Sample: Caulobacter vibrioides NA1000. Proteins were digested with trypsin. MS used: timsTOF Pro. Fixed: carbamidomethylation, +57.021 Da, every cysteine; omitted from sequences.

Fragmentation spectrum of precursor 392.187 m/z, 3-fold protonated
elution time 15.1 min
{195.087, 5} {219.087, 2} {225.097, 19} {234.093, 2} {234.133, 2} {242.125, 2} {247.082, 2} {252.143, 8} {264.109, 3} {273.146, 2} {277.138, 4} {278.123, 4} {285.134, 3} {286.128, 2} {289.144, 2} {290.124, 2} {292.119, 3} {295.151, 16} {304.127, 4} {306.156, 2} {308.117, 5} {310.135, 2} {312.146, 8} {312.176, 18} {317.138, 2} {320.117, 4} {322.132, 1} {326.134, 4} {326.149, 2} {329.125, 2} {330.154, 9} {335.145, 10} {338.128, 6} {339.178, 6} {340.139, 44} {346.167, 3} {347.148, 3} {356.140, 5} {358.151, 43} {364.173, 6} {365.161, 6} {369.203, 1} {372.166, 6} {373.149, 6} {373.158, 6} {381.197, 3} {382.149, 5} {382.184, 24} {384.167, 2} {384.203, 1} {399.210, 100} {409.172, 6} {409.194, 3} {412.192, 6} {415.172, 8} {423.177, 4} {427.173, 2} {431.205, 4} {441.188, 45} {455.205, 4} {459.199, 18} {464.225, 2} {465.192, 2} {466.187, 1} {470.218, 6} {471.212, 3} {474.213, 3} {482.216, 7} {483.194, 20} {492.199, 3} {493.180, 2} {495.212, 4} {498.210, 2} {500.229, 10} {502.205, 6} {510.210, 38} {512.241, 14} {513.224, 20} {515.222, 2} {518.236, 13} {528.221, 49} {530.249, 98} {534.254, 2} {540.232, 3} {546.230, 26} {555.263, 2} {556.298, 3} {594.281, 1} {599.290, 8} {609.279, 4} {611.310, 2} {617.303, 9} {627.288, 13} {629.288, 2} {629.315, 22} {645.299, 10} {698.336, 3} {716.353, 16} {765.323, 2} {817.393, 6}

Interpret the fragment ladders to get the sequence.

Converting the precursor at m/z 392.187 (3+) to neutral mass gives 1173.539 Da.

The y series goes from the C-terminus, and its starting value is water plus a proton (19.018):
y2 312.176: +293.158 = a gap (could be H + R, in either order)
y3 399.210: +87.034 = S
y4 530.249: +131.039 = M
y5 629.315: +99.066 = V
y6 716.353: +87.038 = S
y7 817.393: +101.040 = T
Final y -> MH+: 357.15 = an unread stretch

Reading from the N-terminal end, the b series starts at a proton (1.007):
b2 195.087: +194.080 = a gap (could be G + H, in either order)
b3 358.151: +163.064 = Y
b4 459.199: +101.048 = T
b5 546.230: +87.031 = S
b6 645.299: +99.069 = V

Reading, N- to C-terminus: [gap 194.080]YTSVMS[gap 293.158] (unresolved stretches are given as masses).

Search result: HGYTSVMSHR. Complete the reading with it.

Gap 194.080 -> HG (194.080)
Gap 293.158 -> HR (293.160)
The peptide's calculated mass is 1173.535 Da.

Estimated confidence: very high
Identified fragments:
b2	195.087
int. SH	225.097
y2-NH3	295.151
y5-H2O 2+	306.156
y2	312.176
a3	330.154
int. MSH-H2O	338.128
b3-H2O	340.139
int. MSH	356.140
b3	358.151
y3-H2O	381.197
y3-NH3	382.184
y3	399.210
int. GYTS	409.172
a4	431.205
b4-H2O	441.188
int. VMSH	455.205
b4	459.199
y8-NH3 2+	482.216
y4-H2O	512.241
y4-NH3	513.224
a5	518.236
b5-H2O	528.221
y4	530.249
b5	546.230
y5-H2O	611.310
a6	617.303
b6-H2O	627.288
y5	629.315
b6	645.299
y6-H2O	698.336
y6	716.353
y7	817.393